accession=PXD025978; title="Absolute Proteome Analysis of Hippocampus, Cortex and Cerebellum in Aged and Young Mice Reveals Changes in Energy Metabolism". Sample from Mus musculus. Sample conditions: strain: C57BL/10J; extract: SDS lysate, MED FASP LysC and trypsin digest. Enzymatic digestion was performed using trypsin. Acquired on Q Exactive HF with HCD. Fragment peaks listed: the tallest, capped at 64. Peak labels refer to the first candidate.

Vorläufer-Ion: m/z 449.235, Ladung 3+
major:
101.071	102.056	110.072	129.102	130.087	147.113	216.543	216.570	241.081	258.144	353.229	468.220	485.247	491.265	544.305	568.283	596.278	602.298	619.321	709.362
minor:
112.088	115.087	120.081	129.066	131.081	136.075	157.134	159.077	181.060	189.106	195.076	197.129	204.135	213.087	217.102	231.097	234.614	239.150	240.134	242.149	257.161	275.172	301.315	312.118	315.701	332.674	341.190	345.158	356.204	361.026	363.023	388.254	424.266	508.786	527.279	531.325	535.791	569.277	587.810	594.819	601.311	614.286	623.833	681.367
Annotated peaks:
y1: 147.113
y2: 275.172
y3: 388.254
y4: 491.265
y5: 619.321
y8(2+): 508.786
y9(2+): 544.305
b5: 614.286
y1-H2O: 129.102
y1-NH3: 130.087
y2-H2O: 257.161
y2-NH3: 258.144
y5-NH3: 602.298
y9-NH3(2+): 535.791
b2-H2O: 241.081
b3-H2O: 312.118
b4-H2O: 468.220
b4-H2O(2+): 234.614
b5-H2O: 596.278
b6-H2O: 709.362
a1: 102.056
a2: 231.097
CL-CO internal: 189.106
CL internal: 217.102
QI internal: 242.149
IQC internal: 345.158
ARQ internal: 356.204
EARQ internal: 485.247
imm. Q: 101.071
imm. R-NH3: 112.088
First choice: EEARQIQCLQK
Certainty: very strong
PTMs: none
Formula: C55H96N18O19S
Calculated mass: 1344.6820 Da
Matched intensity: 63%
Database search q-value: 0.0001
Source protein: cAMP-dependent protein kinase type I-alpha regulatory subunit (Prkar1a, Q9DBC7)
Position in protein: 60-70